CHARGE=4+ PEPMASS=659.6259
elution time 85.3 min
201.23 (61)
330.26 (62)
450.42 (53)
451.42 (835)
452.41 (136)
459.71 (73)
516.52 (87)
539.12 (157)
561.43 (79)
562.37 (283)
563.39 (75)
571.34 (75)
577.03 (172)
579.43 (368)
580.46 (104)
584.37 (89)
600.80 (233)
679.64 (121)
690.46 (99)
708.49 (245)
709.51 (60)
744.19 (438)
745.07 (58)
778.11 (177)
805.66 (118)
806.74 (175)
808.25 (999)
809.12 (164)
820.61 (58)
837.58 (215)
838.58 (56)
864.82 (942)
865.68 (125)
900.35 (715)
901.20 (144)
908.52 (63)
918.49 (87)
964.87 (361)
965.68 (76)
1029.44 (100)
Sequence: [iTRAQ8plex]-SNIDALLGRLEQIAEEQK[iTRAQ8plex]
How sure: confident, 99%
Chemical formula: C100[13C]14H195N31[15N]2O37; Calculated mass: 2634.4802 Da; Precursor mass error: -2.2 ppm; Matched intensity: 78%; Source protein: RALY heterogeneous nuclear ribonucleoprotein (Raly, E9PTI6); Protein positions: 183-200; Neutral mass: 2634.474 Da; Order not fixed by the main ion series: S1-A5, G8-L10
Fragment assignments:
m/z 451.42: y1
m/z 452.41: y1 13C
m/z 516.52: b7 2+
m/z 561.43: y2-H2O
m/z 562.37: y2-NH3
m/z 563.39: y2-NH3 13C
m/z 579.43: y2
m/z 580.46: y2 13C
m/z 679.64: b10 2+
m/z 690.46: y3-H2O
m/z 708.49: y3
m/z 709.51: y3 13C
m/z 744.19: b11 2+
m/z 805.66: b5
m/z 808.25: b12 2+
m/z 820.61: y4-NH3
m/z 837.58: y4
m/z 838.58: y4 13C
m/z 864.82: b13 2+
m/z 900.35: b14 2+
m/z 908.52: y5
m/z 918.49: b6
m/z 964.87: b15 2+
m/z 1029.44: b16 2+

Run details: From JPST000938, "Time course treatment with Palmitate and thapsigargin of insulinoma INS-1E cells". Biological source: Rattus rattus. Sample details: material: INS-1E insulinoma cells; strain: INS-1E. Enzymatic digestion was performed using trypsin. Note that the data were acquired on LTQ Orbitrap Velos with CID fragmentation. Fragment m/z values are accurate only to about 0.5.